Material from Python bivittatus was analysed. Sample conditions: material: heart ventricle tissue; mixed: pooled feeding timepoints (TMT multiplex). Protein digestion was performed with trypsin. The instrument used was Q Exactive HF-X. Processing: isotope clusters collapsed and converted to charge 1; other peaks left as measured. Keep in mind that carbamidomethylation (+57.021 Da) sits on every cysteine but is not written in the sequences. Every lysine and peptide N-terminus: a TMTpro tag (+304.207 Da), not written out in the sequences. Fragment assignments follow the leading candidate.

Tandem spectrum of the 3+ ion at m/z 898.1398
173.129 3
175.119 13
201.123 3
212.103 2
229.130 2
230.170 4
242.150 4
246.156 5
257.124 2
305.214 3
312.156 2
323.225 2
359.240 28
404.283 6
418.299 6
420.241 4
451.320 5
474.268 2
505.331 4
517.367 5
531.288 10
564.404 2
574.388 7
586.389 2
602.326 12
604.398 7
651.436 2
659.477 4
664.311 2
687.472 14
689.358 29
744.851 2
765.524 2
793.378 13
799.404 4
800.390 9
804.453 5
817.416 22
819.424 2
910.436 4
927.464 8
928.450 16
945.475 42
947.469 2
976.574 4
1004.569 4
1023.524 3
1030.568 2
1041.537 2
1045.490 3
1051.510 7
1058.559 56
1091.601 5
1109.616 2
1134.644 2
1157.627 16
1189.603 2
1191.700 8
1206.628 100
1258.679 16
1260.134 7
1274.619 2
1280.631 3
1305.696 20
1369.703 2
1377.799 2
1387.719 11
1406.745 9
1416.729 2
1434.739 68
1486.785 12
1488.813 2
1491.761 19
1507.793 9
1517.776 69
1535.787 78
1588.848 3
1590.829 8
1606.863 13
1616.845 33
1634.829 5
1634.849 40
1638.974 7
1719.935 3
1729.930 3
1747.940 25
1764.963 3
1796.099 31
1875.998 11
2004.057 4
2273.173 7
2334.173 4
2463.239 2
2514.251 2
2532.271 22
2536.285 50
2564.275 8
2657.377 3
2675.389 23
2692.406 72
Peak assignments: 175.119 [y1], 246.156 [y2], 359.240 [y3], 474.268 [y4], 531.288 [y5], 602.326 [y6], 689.358 [y7], 817.416 [y8], 945.475 [y9], 1058.559 [y10], 1157.627 [y11], 1258.679 [y12], 1387.719 [y13], 1486.785 [y14], 2273.173 [y21], 420.241 [b1], 804.453 [b4], 1004.569 [b6], 1091.601 [b7], 1206.628 [b8], 1305.696 [b9], 1434.739 [b10], 1535.787 [b11], 1634.849 [b12], 1747.940 [b13], 1875.998 [b14], 2004.057 [b15], 2334.173 [b19], 229.130 [y2-NH3], 799.404 [y8-H2O], 800.390 [y8-NH3], 927.464 [y9-H2O], 928.450 [y9-NH3], 1041.537 [y10-NH3], 1369.703 [y13-H2O], 1189.603 [b8-NH3], 1416.729 [b10-H2O], 1517.776 [b11-H2O], 1616.845 [b12-H2O], 1729.930 [b13-H2O], 976.574 [a6], 1406.745 [a10], 1507.793 [a11], 1606.863 [a12], 1719.935 [a13], 2692.406 [prec], 173.129 [internal-SL-CO], 201.123 [internal-SL], 242.150 [internal-LQ], 257.124 [internal-QQ], 305.214 [cleaved tag]
Potential peptides:
- DRVESLSDVETVLQQSAGDIAR [99%]
PTMs: only the fixed ones
Formula: C106[13C]7H191N31[15N]2O42
Monoisotopic mass: 2691.4000 Da
Neutral mass: 2691.398 Da